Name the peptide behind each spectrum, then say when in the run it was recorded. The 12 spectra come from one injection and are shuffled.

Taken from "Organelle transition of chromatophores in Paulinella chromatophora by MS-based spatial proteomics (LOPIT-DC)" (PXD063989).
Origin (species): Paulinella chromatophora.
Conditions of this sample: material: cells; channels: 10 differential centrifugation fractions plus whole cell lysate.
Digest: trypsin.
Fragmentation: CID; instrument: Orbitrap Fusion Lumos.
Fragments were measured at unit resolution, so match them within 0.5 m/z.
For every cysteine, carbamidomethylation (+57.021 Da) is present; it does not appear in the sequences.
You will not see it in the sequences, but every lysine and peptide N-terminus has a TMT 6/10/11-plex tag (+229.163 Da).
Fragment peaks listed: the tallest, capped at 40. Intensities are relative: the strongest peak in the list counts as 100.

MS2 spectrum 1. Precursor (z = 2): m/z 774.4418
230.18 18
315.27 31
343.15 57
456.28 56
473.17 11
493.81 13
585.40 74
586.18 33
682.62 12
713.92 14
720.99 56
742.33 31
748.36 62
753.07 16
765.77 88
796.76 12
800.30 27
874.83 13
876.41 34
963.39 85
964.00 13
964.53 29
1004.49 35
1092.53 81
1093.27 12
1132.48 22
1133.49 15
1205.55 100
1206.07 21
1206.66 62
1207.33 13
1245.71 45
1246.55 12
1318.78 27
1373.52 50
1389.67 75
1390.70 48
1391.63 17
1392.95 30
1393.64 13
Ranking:
1. LLEYQQQIQR: 0.99
Annotation:
ion	m/z
a1+	315.27
b1+	343.15
b2+	456.28
b3+	585.40
b4+	748.36
p-H2O++	765.77
y6+	800.30
b5+	876.41
y7+	963.39
b6+	1004.49
y8+	1092.53
b7+	1132.48
b7+ 13C	1133.49
y9+	1205.55
b8+	1245.71
b8+ 13C	1246.55
Retention time: 63.8 min

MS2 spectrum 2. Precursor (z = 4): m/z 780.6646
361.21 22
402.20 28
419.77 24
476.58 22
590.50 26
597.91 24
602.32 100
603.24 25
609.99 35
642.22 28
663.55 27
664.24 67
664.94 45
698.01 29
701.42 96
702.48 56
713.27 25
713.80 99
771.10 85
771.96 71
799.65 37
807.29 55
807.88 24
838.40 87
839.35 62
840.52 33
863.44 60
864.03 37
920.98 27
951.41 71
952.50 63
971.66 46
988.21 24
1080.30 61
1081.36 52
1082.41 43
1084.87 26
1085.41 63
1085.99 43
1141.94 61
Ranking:
1. KSETYSTAVDGQTNVEIHVLQGER: 0.99
Annotation:
ion	m/z
y3+	361.21
b3++	402.20
y7++	419.77
y8++	476.58
y10++	590.50
y5+	602.32
y5+ 13C	603.24
y12++	698.01
y6+	701.42
y6+ 13C	702.48
b9++	713.27
b10++	771.10
b11++	799.65
b18+++	807.29
y7+	838.40
b12++	863.44
y8+	951.41
y9+	1080.30
y9+ 13C	1081.36
b16++	1085.41
b17++	1141.94
Retention time: 63.5 min

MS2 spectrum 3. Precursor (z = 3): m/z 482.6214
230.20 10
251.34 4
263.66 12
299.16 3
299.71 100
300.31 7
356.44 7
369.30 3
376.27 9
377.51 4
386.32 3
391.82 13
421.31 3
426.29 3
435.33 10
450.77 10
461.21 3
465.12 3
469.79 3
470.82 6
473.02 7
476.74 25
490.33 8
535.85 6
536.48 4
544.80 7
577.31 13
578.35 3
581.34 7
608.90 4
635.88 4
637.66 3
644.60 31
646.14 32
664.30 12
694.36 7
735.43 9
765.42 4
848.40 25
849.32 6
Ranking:
1. RPDLASSNK: 0.99
Annotation:
ion	m/z
b3++	299.71
b4++	356.44
y1+	376.27
b1+	386.32
b5++	391.82
b6++	435.33
b7-H2O++	469.79
p-H2O+++	476.74
y2+	490.33
b8++	535.85
y3+	577.31
y3+ 13C	578.35
b3-NH3+	581.34
y4+	664.30
b4-NH3+	694.36
y5+	735.43
b5-NH3+	765.42
y6+	848.40
y6+ 13C	849.32
Retention time: 24.8 min

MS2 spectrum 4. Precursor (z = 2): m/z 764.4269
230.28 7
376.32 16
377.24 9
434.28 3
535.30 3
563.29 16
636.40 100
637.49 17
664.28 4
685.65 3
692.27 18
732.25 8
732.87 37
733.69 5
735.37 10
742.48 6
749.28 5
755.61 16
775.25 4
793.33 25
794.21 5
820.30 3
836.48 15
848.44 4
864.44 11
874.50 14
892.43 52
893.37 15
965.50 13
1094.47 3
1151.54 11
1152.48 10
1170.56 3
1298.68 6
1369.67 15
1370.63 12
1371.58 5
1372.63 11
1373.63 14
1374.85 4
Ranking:
1. FGEETVPYK: 0.99
Annotation:
ion	m/z
y1+	376.32
b1+	377.24
b2+	434.28
a3+	535.30
b3+	563.29
y3+	636.40
y3+ 13C	637.49
a4+	664.28
b4+	692.27
y4+	735.37
p-H2O++	755.61
b5-H2O+	775.25
b5+	793.33
b5+ 13C	794.21
y5+	836.48
a6+	864.44
b6-H2O+	874.50
b6+	892.43
b6+ 13C	893.37
y6+	965.50
y7+	1094.47
y8+	1151.54
Retention time: 68.6 min

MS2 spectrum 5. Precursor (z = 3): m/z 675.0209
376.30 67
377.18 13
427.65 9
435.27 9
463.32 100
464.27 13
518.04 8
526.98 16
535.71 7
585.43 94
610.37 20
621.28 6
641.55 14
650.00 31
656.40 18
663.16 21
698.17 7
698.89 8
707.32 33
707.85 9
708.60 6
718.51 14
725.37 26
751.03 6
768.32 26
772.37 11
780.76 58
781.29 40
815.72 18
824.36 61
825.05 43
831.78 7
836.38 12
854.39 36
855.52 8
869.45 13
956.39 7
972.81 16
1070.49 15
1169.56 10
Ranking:
1. IDYFTSNVEDFSK: 0.99
Annotation:
ion	m/z
y1+	376.30
y1+ 13C	377.18
y5++	427.65
b5++	435.27
y2+	463.32
y2+ 13C	464.27
b7-H2O++	526.98
b7++	535.71
b8++	585.43
y3+	610.37
b3+	621.28
b9++	650.00
b10-H2O++	698.17
b10++	707.32
y4+	725.37
b4+	768.32
b11-H2O++ or b11-NH3++	772.37
b11++	780.76
b12++	824.36
y12-H2O++	831.78
y5-H2O+	836.38
y5+	854.39
y5+ 13C	855.52
b5+	869.45
b6+	956.39
b7+	1070.49
b8+	1169.56
Retention time: 105.6 min

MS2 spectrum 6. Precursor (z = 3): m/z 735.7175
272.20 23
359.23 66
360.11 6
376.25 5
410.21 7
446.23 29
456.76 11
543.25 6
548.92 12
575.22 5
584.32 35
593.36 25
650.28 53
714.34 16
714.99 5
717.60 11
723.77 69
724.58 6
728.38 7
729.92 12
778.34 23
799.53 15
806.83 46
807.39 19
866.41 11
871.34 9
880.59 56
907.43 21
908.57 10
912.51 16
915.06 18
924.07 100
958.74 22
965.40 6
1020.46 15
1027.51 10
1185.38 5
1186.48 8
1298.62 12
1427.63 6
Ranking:
1. EALGQAIDSALEQGFSSPR: 0.99
Annotation:
ion	m/z
y2+	272.20
y3+ or b1+	359.23
y4+	446.23
b7++	456.76
b3+	543.25
b9-H2O++	548.92
y5-H2O+	575.22
b10-H2O++	584.32
y5+ or b10++	593.36
y6+	650.28
b12++	714.34
b5+	728.38
p-H2O+++	729.92
y7+	778.34
b6+	799.53
b14++	806.83
b15++	880.59
y8+	907.43
y8+ 13C	908.57
b7+	912.51
b16-H2O++ or y18-H2O++	915.06
y18++ or b16++	924.07
b17-H2O++	958.74
y9+	1020.46
b8+	1027.51
b11+	1298.62
b12+	1427.63
Retention time: 109.3 min

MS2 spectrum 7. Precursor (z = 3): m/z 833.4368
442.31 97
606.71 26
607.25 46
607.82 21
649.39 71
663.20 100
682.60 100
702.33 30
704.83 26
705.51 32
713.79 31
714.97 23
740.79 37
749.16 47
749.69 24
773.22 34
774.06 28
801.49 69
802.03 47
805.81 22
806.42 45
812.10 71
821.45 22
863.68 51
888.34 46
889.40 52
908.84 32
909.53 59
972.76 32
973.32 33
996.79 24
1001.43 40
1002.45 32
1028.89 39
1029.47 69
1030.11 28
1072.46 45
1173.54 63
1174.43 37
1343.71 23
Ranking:
1. SVHEPM[+15.9949]QTGITAIDAM[+15.9949]IPIGR: 0.99
Annotation:
ion	m/z
y4+	442.31
b9++	606.71
b10++	663.20
y6+	702.33
b11-H2O++	704.83
b11++	713.79
b12++	749.16
y7+	773.22
b13++	806.42
b14++	863.68
y8+	888.34
y17++	908.84
y18++	973.32
y9+	1001.43
y9+ 13C	1002.45
b17++	1029.47
y10+	1072.46
y11+	1173.54
y11+ 13C	1174.43
y13+	1343.71
Retention time: 82.6 min

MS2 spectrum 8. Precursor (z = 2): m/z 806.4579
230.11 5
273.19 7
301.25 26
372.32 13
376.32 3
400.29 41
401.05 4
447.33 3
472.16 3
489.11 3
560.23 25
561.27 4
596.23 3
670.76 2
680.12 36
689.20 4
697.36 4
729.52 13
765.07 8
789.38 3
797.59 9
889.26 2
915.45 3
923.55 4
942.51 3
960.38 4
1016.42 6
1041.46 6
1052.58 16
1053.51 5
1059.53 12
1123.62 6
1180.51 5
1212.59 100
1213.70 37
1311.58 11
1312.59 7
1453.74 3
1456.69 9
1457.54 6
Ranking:
1. AVPVTLIEAGPCR: 0.99
Annotation:
ion	m/z
a1+	273.19
b1+	301.25
a2+	372.32
b2+	400.29
y4-NH3+	472.16
y4+	489.11
y5+	560.23
y5+ 13C	561.27
b4+	596.23
y6+	689.20
b5+	697.36
p-H2O++	797.59
y8+	915.45
b7+	923.55
y9+	1016.42
b8+	1052.58
b8+ 13C	1053.51
b9+	1123.62
b10+	1180.51
y11+	1212.59
y11+ 13C	1213.70
y12+	1311.58
y12+ 13C	1312.59
Retention time: 87.8 min

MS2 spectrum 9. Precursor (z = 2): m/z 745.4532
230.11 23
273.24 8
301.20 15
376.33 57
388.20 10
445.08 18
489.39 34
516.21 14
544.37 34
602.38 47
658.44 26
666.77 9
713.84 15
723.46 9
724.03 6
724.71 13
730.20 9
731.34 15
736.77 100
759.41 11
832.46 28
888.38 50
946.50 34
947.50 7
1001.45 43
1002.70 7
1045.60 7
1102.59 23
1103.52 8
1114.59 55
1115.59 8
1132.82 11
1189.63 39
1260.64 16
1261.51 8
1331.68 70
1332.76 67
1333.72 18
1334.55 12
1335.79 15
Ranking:
1. ASGVNTELLK: 0.99
Annotation:
ion	m/z
a1+	273.24
b1+	301.20
y1+	376.33
b2+	388.20
b3+	445.08
y2+	489.39
a4+	516.21
b4+	544.37
y3+	602.38
b5+	658.44
y4+	731.34
p-H2O++	736.77
b6+	759.41
y5+	832.46
b7+	888.38
y6+	946.50
y6+ 13C	947.50
b8+	1001.45
y7+	1045.60
y8+	1102.59
y8+ 13C	1103.52
b9+	1114.59
b9+ 13C	1115.59
y9+	1189.63
Retention time: 62.8 min

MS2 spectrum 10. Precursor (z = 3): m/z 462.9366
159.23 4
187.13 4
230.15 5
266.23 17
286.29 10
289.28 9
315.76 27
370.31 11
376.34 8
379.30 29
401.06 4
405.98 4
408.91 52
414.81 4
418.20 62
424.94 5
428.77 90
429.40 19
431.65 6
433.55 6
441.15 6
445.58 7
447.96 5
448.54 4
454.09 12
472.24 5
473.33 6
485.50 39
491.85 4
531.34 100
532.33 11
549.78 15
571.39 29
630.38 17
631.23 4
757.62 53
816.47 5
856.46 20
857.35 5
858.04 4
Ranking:
1. EIVWVLENR: 0.99
Annotation:
ion	m/z
immonium W	159.23
y4++	266.23
b3++	286.29
y2+	289.28
y5++	315.76
b4-H2O++	370.31
b4++	379.30
y6++	408.91
y3+	418.20
b5++	428.77
b2+	472.24
b6++	485.50
y4+	531.34
y4+ 13C	532.33
b7++	549.78
b3+	571.39
y5+	630.38
y5+ 13C	631.23
b4+	757.62
y6+	816.47
b5+	856.46
b5+ 13C	857.35
Retention time: 96.5 min

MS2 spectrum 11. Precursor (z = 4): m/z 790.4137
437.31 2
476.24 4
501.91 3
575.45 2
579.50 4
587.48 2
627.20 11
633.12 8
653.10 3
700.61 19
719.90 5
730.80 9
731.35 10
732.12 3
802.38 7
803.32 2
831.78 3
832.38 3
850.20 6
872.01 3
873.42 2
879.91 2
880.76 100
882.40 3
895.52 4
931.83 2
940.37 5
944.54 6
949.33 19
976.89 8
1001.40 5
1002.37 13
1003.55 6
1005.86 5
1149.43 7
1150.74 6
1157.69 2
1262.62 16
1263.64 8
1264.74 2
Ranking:
1. VFPGGDAEFIHPSDGVFPEKVNEGR: 0.99
Annotation:
ion	m/z
b2+	476.24
y8++	579.50
y15+++	633.12
b11++	700.61
y11++	731.35
b6+	802.38
b6+ 13C	803.32
y13++	832.38
b7+	873.42
y14++	880.76
y15++	949.33
b23+++	976.89
b17++	1001.40
b8+	1002.37
b8+ 13C	1003.55
b9+	1149.43
b10+	1262.62
b10+ 13C	1263.64
Retention time: 96.2 min

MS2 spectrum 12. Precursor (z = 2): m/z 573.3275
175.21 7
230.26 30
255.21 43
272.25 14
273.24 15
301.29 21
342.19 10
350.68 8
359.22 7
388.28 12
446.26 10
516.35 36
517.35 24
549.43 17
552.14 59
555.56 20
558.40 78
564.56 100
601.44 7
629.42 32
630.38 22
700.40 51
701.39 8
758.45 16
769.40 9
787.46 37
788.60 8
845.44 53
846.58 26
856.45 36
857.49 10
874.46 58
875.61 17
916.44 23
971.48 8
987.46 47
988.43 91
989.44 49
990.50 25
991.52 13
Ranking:
1. ASQIASSPR: 0.99
Annotation:
ion	m/z
y1+	175.21
y2-NH3+	255.21
y2+	272.25
a1+	273.24
b1+	301.29
y3-NH3+	342.19
y3+	359.22
b2+	388.28
y4+	446.26
b3+	516.35
p-H2O++	564.56
a4+	601.44
b4+	629.42
y6+	630.38
b5+	700.40
b5+ 13C	701.39
y7+	758.45
b6-H2O+	769.40
b6+	787.46
b6+ 13C	788.60
y8+	845.44
y8+ 13C	846.58
b7-H2O+	856.45
b7+	874.46
b7+ 13C	875.61
b8+	971.48
Retention time: 23.9 min